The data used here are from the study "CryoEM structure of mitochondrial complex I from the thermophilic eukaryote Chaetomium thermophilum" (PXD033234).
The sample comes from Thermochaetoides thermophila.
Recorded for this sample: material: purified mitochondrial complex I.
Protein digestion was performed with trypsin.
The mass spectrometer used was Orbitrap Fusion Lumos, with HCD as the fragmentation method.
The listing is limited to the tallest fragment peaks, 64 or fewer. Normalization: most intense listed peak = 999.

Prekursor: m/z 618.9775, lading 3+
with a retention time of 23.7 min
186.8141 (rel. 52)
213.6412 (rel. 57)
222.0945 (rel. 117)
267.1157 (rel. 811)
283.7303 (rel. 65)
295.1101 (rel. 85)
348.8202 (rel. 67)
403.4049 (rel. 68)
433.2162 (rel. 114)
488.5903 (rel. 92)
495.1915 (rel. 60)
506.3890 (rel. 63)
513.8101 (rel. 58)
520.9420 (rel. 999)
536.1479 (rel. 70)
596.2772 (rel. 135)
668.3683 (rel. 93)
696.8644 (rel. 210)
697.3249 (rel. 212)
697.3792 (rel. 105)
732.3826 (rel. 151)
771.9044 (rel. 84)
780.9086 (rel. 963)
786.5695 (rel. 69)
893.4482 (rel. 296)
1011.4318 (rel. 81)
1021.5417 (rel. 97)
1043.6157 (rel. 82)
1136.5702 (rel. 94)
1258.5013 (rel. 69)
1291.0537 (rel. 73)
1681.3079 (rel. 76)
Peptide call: MYPAGAKDKPVTYSGNR, high, 99%
Matched intensity: 77%
Cleavages seen: 9 of 16
Source protein: Protein disulfide-isomerase (CTHT_0067360, G0SGS2)
Species: Chaetomium thermophilum
Observed mass: 1853.911 Da
Residues the ladder does not order: M1-Y2, G5-K7, P10-V11, S14-R17
Marked peaks: 267.1157 -> a2, 295.1101 -> b2, 433.2162 -> y4, 488.5903 -> y14^3+, 520.9420 -> y15^3+, 596.2772 -> y5, 696.8644 -> y13^2+, 697.3249 -> y6, 732.3826 -> y14^2+, 771.9044 -> y15-H2O^2+, 780.9086 -> y15^2+, 893.4482 -> y8, 1021.5417 -> y9, 1136.5702 -> y10